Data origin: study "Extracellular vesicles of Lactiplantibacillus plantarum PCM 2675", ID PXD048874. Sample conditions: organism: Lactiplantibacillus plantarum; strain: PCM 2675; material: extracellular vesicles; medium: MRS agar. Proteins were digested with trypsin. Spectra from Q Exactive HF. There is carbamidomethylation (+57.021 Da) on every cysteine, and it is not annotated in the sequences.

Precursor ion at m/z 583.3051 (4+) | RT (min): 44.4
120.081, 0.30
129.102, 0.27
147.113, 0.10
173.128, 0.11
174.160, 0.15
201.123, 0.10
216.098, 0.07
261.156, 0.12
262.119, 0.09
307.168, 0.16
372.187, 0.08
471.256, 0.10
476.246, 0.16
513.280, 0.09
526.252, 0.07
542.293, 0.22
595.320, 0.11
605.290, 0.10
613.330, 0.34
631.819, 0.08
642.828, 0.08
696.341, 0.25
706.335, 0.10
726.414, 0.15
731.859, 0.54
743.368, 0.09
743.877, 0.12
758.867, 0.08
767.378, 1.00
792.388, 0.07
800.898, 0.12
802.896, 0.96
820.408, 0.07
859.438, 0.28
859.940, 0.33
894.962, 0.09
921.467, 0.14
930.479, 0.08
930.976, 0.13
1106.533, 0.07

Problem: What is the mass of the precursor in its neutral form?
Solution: The m/z less the proton mass (1.00728), all multiplied by 4, is 2329.191 Da.

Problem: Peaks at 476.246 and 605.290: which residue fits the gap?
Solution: Measured gap 129.044 versus residue mass 129.043: a match to glutamate (E).

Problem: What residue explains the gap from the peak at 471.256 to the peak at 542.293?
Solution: A difference of 71.037 is observed; it matches alanine (A), residue mass 71.037.

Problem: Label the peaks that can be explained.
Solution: y1-H2O at 129.102, y1 at 147.113, a2 at 173.128, b2 at 201.123, SQ internal at 216.098, y2 at 261.156, y3-NH3 at 372.187, b5 at 471.256, y4 at 476.246, b6 at 542.293, b7-H2O at 595.320, y5 at 605.290, b7 at 613.330, y11²⁺ at 631.819, y12²⁺ at 696.341, y6 at 706.335, b8 at 726.414, y13²⁺ at 731.859, y14-NH3²⁺ at 758.867, y14²⁺ at 767.378, y15²⁺ at 802.896, y16²⁺ at 859.438, y16²⁺+i at 859.940, y17²⁺ at 894.962, y18-H2O²⁺ at 921.467, y18²⁺ at 930.479, y18²⁺+i at 930.976, y10 at 1106.533

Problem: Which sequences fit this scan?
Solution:
1. VTAAQAALAAAERPTTTTESQNK | 99%

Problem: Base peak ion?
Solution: The ion y14²⁺ accounts for m/z 767.378: the last 14 residues (AAERPTTTTESQNK), charge 2+.